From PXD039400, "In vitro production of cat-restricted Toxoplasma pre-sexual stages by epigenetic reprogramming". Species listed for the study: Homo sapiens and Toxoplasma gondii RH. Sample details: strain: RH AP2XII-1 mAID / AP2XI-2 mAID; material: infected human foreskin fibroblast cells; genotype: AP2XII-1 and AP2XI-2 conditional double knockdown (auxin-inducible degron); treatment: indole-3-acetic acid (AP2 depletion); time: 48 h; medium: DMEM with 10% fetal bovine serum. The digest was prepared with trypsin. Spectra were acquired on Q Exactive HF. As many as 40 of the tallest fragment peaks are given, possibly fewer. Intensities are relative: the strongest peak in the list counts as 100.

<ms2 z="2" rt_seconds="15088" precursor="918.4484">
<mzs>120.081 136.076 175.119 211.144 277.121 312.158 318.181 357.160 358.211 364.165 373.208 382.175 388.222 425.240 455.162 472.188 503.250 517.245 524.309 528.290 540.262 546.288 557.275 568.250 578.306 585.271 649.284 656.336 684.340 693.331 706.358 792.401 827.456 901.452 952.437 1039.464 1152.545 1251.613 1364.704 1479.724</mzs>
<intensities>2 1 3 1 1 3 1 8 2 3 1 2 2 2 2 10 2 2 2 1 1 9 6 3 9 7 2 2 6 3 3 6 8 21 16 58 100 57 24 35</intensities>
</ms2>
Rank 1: C[Carbamidomethyl]PVDLVLSC[Carbamidomethyl]VDNFAAR, very strong, 99%
Calculated mass: 1834.8706 Da | Precursor mass error: +6.3 ppm | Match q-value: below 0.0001 | Measured neutral mass: 1834.882 Da | Stretches of unproven order: C1-V3, N12-A15
Fragment assignments: y1 175.119, y5 578.306, y6 693.331, y7 792.401, y8 952.437, y9 1039.464, y10 1152.545, y11 1251.613, y12 1364.704, y13 1479.724, b3 357.160, b4 472.188, b5 585.271, b6 684.340, a5 557.275, int. PVD 312.158, int. PVDL 425.240, int. PVDLV 524.309, F immonium 120.081